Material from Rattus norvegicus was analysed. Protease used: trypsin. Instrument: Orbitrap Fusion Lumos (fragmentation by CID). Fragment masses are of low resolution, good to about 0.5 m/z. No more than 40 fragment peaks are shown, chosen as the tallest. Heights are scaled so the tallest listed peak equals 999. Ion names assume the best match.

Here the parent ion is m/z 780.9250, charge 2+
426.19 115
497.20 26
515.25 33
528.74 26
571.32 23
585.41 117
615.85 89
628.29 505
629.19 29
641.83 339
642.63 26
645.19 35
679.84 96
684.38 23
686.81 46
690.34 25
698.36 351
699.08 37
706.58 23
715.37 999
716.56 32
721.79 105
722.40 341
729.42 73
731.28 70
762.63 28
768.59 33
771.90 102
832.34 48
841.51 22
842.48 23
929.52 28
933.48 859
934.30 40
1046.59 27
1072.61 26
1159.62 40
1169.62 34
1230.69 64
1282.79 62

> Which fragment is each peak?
{"628.29": "y6", "832.34": "y8", "933.48": "y9", "1046.59": "y10", "515.25": "b3", "729.42": "b5", "1159.62": "b9", "1230.69": "b10", "497.20": "b3-H2O", "771.90": "parent-H2O^2", "629.19": "y6 13C", "934.30": "y9 13C"}

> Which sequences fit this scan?
[TMT6plex]-GVEITGFPEAQAL
Match probability: 0.99
Other possibilities: none in contention

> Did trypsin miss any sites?
Count: 0.

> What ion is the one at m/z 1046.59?
It is y10 at m/z 1046.59: the last 10 residues (ITGFPEAQAL), charge 1+.

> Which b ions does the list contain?
b3, b5, b9 and b10.